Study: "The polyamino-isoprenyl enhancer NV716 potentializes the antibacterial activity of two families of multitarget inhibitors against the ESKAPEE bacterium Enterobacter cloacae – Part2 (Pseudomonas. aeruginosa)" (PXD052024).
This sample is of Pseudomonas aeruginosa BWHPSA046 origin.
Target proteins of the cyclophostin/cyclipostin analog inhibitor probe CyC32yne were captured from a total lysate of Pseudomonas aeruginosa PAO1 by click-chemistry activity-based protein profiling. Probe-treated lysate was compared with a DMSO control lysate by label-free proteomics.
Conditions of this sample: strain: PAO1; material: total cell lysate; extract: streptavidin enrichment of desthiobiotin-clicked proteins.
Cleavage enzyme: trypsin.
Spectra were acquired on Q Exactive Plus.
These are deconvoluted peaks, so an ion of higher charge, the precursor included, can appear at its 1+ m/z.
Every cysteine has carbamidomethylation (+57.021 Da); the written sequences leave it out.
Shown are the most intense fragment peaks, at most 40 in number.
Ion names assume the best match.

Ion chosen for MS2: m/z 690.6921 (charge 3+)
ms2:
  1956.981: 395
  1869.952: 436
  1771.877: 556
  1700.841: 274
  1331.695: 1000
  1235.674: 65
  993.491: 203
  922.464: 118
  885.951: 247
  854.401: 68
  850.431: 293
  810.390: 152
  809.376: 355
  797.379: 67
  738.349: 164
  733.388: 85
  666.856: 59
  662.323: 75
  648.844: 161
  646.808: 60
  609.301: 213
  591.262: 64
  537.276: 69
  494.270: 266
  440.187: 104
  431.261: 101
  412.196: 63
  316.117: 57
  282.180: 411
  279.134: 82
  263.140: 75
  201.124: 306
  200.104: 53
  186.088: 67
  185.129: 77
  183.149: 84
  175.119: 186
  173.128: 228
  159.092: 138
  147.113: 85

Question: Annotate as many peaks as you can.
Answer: [(175.119, "y1 +R"), (494.270, "y4 +YVG"), (609.301, "y5 +D"), (738.349, "y6 +E"), (809.376, "y7 +A"), (922.464, "y8 +L"), (993.491, "y9 +A"), (1331.695, "y12 +PLQ"), (850.431, "y16++"), (885.951, "y17++ +A"), (1869.952, "y18 +V"), (1956.981, "y19 +S"), (201.124, "b2 +LS"), (666.856, "b14++"), (282.180, "b3-H2O"), (173.128, "a2"), (185.129, "internal AL"), (200.104, "internal QA"), (263.140, "internal YV")]

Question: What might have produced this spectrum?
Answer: LSVASSGHPLQALAEDYVGR [0.99]

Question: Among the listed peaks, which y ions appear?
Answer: y1, y4, y5, y6, y7, y8, y9, y12, y16, y17, y18 and y19.

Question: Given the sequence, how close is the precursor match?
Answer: Compared with the calculated m/z (690.6920), the error amounts to +0.1 ppm.

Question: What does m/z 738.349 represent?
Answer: It is y6 at m/z 738.349: the last 6 residues (EDYVGR), charge 1+.

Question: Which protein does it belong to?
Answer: N5-carboxyaminoimidazole ribonucleotide synthase (purK, P72158), residues 211 to 230.